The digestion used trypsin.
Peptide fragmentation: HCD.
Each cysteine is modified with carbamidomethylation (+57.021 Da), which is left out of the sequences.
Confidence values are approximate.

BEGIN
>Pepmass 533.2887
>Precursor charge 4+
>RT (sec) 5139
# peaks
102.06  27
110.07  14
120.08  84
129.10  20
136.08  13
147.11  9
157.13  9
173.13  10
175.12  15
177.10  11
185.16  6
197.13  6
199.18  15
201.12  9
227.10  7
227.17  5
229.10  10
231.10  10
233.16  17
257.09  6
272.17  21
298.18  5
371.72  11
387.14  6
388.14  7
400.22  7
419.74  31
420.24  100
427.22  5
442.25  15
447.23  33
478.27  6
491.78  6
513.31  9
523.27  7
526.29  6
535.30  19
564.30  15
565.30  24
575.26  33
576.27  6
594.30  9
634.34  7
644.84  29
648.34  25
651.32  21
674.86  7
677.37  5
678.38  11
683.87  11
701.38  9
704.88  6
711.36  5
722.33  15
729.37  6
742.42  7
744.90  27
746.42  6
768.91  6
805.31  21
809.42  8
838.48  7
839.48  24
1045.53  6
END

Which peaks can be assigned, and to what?
y1 +R: 175.12
y4 +GNT: 447.23
y5 +F: 594.30
y6 +G: 651.32
y10: 1045.53
y10++: 523.27
y12++ +SR: 644.84
y13++ +L: 701.38
y14++ +S: 744.90
y15++ +E: 809.42
b4: 400.22
b5 +L: 513.31
b7 +ES: 729.37
b13++: 683.87
b15++ +LG: 768.91
b7-H2O: 711.36
b13-H2O++: 674.86
int. PSL: 298.18
int. PSLE: 427.22
immonium E: 102.06
immonium F: 120.08

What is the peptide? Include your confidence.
{"KSPSLESLSRPPSLGFGNTR": "99%"}

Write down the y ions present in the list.
y1, y4, y5, y6, y10, y12, y13, y14 and y15.